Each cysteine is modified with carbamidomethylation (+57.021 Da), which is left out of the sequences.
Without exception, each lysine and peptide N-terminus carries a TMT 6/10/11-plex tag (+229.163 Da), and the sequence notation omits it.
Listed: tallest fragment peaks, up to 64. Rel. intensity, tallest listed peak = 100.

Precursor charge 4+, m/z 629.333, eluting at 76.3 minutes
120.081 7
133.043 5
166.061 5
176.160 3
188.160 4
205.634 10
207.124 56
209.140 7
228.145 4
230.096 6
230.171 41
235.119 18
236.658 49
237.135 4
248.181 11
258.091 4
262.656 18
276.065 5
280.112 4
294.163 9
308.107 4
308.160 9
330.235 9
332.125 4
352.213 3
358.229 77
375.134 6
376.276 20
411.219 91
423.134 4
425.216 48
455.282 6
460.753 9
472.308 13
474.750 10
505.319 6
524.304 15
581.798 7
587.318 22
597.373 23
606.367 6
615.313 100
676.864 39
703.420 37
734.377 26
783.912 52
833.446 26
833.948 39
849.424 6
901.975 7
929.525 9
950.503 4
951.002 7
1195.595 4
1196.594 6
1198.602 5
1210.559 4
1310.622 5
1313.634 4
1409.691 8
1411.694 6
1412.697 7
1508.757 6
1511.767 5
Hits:
  QPCPHVVDCFVSRPTEK, 99%
Mods: only the fixed ones | Elemental formula: C104[13C]8H178N28[15N]2O31S2 | Explained intensity: 69% | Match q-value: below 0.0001 | Neutral mass: 2513.303 Da
Peak assignments: 615.313 = b3; 358.229 = b1; 207.124 = int(PH-CO); 783.912 = y11²⁺; 425.216 = b5²⁺; 230.171 = tag ion; 676.864 = y9²⁺; 833.948 = y12²⁺ 13C; 703.420 = y4; 734.377 = y10²⁺; 833.446 = y12²⁺; 587.318 = a3; 376.276 = y1; 235.119 = int(PH); 474.750 = b6²⁺; 330.235 = a1; 929.525 = y6-NH3; 209.140 = int(HV-CO); 120.081 = F immonium; 901.975 = y13²⁺; 951.002 = y14²⁺ 13C; 581.798 = b8²⁺; 230.096 = int(PC-CO); 375.134 = int(VDC); 606.367 = y3; 849.424 = b5; 455.282 = b2; 505.319 = y2; 276.065 = int(DC); 133.043 = C(cam) immonium; 950.503 = y14²⁺; 308.107 = int(CF); 423.134 = int(DCF); 237.135 = int(HV); 280.112 = int(CF-CO); 258.091 = int(PC); 352.213 = y4²⁺

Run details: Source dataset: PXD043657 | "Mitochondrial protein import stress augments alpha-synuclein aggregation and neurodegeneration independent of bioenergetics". Taxon: Mus musculus. Mouse model of Parkinson disease expressing A53T alpha-synuclein was compared with the same model carrying a mild mitochondrial protein import clogger (Ant1 mutant). Detergent-insoluble fractions of spinal cord were analysed by TMT proteomics to find co-aggregating mitochondrial proteins. Conditions of this sample: material: spinal cord, Triton X-100 insoluble fraction; extract: 0.5% Triton X-100 insoluble fraction. Proteolysis: trypsin. Acquisition was done on Orbitrap Fusion Lumos.